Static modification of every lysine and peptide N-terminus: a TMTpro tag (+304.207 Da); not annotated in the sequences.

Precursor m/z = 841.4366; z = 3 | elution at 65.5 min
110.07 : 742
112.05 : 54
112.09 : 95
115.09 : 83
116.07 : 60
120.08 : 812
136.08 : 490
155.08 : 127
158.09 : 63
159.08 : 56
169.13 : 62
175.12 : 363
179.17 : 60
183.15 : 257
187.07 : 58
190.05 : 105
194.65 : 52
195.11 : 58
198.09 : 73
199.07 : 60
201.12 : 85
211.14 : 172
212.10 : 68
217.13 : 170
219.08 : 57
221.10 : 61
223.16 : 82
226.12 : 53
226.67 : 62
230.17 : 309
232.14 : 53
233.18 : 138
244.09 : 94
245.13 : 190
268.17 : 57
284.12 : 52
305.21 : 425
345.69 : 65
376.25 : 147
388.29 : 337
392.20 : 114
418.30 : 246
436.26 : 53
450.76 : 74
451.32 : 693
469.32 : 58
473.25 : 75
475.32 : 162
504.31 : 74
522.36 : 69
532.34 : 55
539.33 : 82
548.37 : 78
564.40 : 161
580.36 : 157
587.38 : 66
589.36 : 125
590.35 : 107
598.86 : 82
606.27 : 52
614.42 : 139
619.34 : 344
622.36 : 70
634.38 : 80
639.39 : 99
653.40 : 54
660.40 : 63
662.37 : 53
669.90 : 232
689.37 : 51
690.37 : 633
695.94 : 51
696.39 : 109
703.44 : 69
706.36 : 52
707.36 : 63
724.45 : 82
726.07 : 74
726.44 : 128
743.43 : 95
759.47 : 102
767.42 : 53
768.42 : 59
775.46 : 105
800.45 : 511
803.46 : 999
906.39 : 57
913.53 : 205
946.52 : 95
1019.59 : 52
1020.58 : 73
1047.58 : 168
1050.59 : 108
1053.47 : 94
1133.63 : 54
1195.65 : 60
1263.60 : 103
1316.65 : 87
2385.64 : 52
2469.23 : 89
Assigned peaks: 451.32 (y1), 580.36 (y2), 743.43 (y3), 800.45 (y4), 913.53 (y5), 1050.59 (y6), 376.25 (b1), 504.31 (b2), 619.34 (b3), 690.37 (b4), 803.46 (b5), 1047.58 (b7), 1133.63 (y7-CH4SO), 662.37 (a4), 775.46 (a5), 1019.59 (a7), 159.08 (int DA-CO), 183.15 (int LP-CO), 187.07 (int DA), 211.14 (int LP), 217.13 (int PF-CO), 244.09 (int QD), 245.13 (int PF), 392.20 (int PFF), 110.07 (H immonium), 120.08 (F immonium), 136.08 (Y immonium), 305.21 (intact tag)
First choice: AQDALPFFMM(ox)HLGYEK, toss-up; alternatively AQDALPFFM(ox)MHLGYEK, toss-up
The site of the modification is ambiguous.
Observed mass: 2521.288 Da

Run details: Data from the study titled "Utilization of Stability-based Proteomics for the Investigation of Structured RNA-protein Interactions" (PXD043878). Sample source (organism): Homo sapiens. Experimental condition: strain: LNCaP; material: nuclear lysate. The protease used was trypsin. The fragmentation method was HCD, and the measurements were made on Orbitrap Exploris 480.